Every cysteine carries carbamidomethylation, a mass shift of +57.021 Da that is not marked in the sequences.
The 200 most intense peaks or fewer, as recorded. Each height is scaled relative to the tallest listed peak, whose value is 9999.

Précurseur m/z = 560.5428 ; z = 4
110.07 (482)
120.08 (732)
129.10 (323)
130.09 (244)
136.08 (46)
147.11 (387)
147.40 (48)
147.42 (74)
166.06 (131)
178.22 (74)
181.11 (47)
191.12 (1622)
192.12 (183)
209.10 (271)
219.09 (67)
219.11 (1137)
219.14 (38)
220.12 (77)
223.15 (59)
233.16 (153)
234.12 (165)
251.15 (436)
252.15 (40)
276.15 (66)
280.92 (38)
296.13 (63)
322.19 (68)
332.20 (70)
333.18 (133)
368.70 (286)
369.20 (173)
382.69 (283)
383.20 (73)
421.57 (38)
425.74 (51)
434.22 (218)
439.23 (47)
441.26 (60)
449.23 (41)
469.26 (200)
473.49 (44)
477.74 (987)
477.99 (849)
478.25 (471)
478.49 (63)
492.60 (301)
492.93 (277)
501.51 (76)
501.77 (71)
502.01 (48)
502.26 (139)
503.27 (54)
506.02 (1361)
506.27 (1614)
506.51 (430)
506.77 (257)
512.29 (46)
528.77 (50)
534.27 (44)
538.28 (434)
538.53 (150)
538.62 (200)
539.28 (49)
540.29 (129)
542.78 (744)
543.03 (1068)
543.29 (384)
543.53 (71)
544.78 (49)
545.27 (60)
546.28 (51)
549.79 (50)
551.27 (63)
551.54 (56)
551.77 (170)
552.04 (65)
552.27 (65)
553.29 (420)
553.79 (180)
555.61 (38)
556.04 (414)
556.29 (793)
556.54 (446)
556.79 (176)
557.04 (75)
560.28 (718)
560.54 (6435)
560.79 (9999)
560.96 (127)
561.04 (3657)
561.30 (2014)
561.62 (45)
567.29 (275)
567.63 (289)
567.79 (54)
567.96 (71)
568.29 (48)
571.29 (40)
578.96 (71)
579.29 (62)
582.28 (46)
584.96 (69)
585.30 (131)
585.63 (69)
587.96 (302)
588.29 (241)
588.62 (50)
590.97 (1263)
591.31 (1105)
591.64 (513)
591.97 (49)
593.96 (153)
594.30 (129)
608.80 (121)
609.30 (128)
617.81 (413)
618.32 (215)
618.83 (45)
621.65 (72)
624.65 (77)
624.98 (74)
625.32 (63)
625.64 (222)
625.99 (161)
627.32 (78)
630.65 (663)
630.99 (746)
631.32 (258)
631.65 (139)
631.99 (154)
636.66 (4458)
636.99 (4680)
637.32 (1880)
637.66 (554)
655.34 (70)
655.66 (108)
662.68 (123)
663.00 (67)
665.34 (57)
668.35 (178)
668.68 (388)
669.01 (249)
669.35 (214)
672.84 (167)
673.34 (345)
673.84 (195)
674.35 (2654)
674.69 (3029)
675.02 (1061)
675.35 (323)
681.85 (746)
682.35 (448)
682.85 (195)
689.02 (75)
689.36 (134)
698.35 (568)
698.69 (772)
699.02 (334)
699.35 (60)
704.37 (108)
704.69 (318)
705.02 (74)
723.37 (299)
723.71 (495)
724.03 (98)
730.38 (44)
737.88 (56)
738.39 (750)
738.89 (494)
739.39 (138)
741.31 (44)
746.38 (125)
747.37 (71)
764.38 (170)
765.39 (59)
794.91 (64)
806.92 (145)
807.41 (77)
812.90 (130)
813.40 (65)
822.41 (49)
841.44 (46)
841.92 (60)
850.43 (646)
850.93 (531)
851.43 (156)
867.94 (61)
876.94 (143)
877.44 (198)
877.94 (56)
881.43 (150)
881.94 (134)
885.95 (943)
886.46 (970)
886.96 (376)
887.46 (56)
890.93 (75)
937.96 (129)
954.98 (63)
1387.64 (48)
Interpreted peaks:
- 110.07: Imm-H
- 120.08: Imm-F
- 129.10: y1-H2O
- 130.09: y1-NH3
- 147.11: y1
- 191.12: a2
- 192.12: a2 13C
- 209.10: y4-NH3++
- 219.11: b2
- 220.12: b2 13C
- 223.15: internal IH-CO
- 251.15: internal IH
- 252.15: internal IH 13C
- 276.15: y2
- 296.13: internal HAS
- 322.19: internal IHA
- 332.20: b3
- 333.18: y3
- 382.69: b7++
- 383.20: b7++ 13C
- 434.22: y4
- 439.23: b8++
- 441.26: a4
- 469.26: b4
- 477.74: y16++++
- 477.99: y16++++ 13C
- 478.25: y16++++ 13C2
- 478.49: y16++++ 13C3
- 492.60: y12+++
- 492.93: y12+++ 13C
- 506.02: y17++++
- 506.27: y17++++ 13C
- 506.51: y17++++ 13C2
- 506.77: y17++++ 13C3
- 512.29: a5
- 538.28: y13+++
- 538.62: y13+++ 13C
- 540.29: b5
- 542.78: y18++++
- 543.03: y18++++ 13C
- 543.29: y18++++ 13C2
- 543.53: y18++++ 13C3
- 544.78: y9-NH3++
- 545.27: y9-NH3++ 13C
- 551.27: internal EHQR
- 553.29: y9++
- 553.79: y9++ 13C
- 556.04: parent-H2O++++
- 556.29: parent-NH3++++
- 556.54: parent-NH3++++ 13C
- 556.79: parent-NH3++++ 13C2
- 557.04: parent-NH3++++ 13C3
- 560.54: parent++++
- 560.79: parent++++ 13C
- 561.04: parent++++ 13C2
- 561.30: parent++++ 13C3
- 567.29: y14+++
- 567.63: y14+++ 13C
- 567.96: y14+++ 13C2
- 568.29: y14+++ 13C3
- 590.97: y15+++
- 591.31: y15+++ 13C
- 591.64: y15+++ 13C2
- 591.97: y15+++ 13C3
- 617.81: y10++
- 618.32: y10++ 13C
- 618.83: y10++ 13C2
- 627.32: b6
- 636.66: y16+++
- 636.99: y16+++ 13C
- 637.32: y16+++ 13C2
- 637.66: y16+++ 13C3
- 655.34: b17+++
- 672.84: y11-H2O++
- 673.34: y11-NH3++
- 673.84: y11-NH3++ 13C
- 674.35: y17+++
- 674.69: y17+++ 13C
- 675.02: y17+++ 13C2
- 675.35: y17+++ 13C3
- 681.85: y11++
- 682.35: y11++ 13C
- 682.85: y11++ 13C2
- 698.35: b18+++
- 698.69: b18+++ 13C
- 699.02: b18+++ 13C2
- 699.35: b18+++ 13C3
- 723.37: y18+++
- 723.71: y18+++ 13C
- 738.39: y12++
- 738.89: y12++ 13C
- 739.39: y12++ 13C2
- 746.38: b7-H2O
- 747.37: b7-H2O 13C
- 764.38: b7
- 765.39: b7 13C
- 806.92: y13++
- 807.41: y13++ 13C
- 841.92: y14-NH3++
- 850.43: y14++
- 850.93: y14++ 13C
- 851.43: y14++ 13C2
- 876.94: y15-H2O++
- 877.44: y15-H2O++ 13C
- 877.94: y15-H2O++ 13C2
- 885.95: y15++
- 886.46: y15++ 13C
- 886.96: y15++ 13C2
- 887.46: y15++ 13C3
Peptide call: AFIHASHLQEHQRIHTGEK, high, 99%
Mods: none; Molecular formula: C98H151N33O28; Calculated monoisotopic mass: 2238.1406 Da; Cleavages seen: 14 of 18

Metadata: Sample details: run type: standard; material: synthetic tryptic peptide pool. Fragmentation by HCD; spectra measured on Orbitrap Fusion ETD. Sample: chemically synthesised peptides.